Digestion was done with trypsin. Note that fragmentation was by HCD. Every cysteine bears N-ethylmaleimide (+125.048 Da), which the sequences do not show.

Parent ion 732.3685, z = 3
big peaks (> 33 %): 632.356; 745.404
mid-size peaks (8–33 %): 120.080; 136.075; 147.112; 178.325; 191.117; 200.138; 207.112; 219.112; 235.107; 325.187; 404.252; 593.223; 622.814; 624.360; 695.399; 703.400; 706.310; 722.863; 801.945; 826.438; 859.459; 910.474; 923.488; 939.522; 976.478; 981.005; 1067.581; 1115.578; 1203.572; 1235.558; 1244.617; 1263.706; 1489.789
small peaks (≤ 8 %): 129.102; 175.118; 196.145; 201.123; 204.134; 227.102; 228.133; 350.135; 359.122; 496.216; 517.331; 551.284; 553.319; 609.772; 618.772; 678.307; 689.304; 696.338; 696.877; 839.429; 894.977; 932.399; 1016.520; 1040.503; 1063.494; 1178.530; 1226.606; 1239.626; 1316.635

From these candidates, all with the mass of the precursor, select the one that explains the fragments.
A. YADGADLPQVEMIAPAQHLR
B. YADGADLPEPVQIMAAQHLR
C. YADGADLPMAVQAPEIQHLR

B, namely YADGADLPEPVQIMAAQHLR. In terms of matched b and y ions, the counts are 16 for A, 23 for B and 15 for C.

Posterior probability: 99%
Peak identities: 136.075 Imm-Y, 175.118 y1, 200.138 int(VQ-CO), 207.112 a2, 227.102 int(PE), 228.133 int(VQ), 235.107 b2, 325.187 int(PVQ), 350.135 b3, 359.122 int(DGAD), 551.284 int(PEPVQ), 553.319 y4, 593.223 b6, 624.360 y5, 632.356 y11^2, 678.307 a7, 695.399 y6, 696.877 y12^2, 706.310 b7, 745.404 y13^2, 801.945 y14^2, 826.438 y7, 859.459 y15^2, 894.977 y16^2, 923.488 y17^2, 932.399 b9, 939.522 y8, 981.005 y18^2, 1016.520 y19^2, 1067.581 y9, 1263.706 y11, 1489.789 y13